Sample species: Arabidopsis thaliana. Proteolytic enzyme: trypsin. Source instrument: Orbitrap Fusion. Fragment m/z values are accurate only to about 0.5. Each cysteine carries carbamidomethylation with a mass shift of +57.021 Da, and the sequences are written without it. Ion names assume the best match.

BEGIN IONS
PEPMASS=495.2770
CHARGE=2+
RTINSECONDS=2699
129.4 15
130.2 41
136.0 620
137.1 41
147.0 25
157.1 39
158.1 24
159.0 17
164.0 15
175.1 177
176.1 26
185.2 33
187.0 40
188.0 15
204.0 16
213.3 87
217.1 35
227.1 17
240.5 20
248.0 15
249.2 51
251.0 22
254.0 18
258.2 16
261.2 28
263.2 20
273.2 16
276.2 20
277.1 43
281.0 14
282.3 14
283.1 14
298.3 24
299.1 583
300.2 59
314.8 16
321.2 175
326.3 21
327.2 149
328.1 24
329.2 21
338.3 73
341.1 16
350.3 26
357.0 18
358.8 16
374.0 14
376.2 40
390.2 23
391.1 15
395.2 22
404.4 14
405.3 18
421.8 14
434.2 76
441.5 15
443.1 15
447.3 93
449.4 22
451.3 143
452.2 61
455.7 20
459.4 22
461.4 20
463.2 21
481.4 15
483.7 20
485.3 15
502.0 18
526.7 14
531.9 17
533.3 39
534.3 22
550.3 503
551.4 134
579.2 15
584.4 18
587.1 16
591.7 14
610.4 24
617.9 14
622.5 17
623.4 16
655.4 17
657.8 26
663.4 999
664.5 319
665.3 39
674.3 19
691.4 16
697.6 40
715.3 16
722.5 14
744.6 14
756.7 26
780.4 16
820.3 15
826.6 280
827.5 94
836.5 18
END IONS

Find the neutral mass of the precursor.
Multiplying (m/z − 1.00728) by 2 gives a neutral mass of 988.539 Da.

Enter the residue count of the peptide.
Its length is 7 residues.

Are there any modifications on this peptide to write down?
No reportable modification.

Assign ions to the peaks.
y1 +R	175.1
y2 +Y	338.3
y3 +I	451.3
y4 +V	550.3
y5 +I	663.4
y6 +Y	826.6
b2 +YY	327.2
y1-H2O	157.1
y2-NH3	321.2
y3-NH3	434.2
y4-NH3	533.3
a2	299.1
y4 M+1	551.4
y5 M+1	664.5
y6 M+1	827.5

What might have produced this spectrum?
- YYIVIYR	secure, 99%

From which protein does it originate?
CRS1 / YhbY (CRM) domain-containing protein (EMB1865, Q9LS51), residues 520 to 526 (shared; other genes: 2).

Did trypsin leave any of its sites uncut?
Missed cleavages: none.